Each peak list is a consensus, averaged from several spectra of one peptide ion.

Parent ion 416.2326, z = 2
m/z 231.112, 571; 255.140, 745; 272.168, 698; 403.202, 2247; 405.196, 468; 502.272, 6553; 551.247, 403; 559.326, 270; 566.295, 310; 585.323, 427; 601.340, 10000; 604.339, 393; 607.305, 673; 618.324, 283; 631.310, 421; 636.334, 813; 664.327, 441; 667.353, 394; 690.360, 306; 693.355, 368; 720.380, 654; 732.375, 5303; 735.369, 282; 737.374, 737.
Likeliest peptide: VMVVMPR
Certainty: confident
Also possible: none
PTMs: none; Chemical formula: C36H66N10O8S2; Share of listed intensity explained: 77%; Cleavages seen: 5 of 6; Residues the ladder does not order: P6-R7
Assigned peaks: 231.112 -> b2, 255.140 -> y2-NH3, 272.168 -> y2, 403.202 -> y3, 502.272 -> y4, 601.340 -> y5, 732.375 -> y6

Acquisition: The biological material was derived from Zea mays. Fragment ions were generated by CID.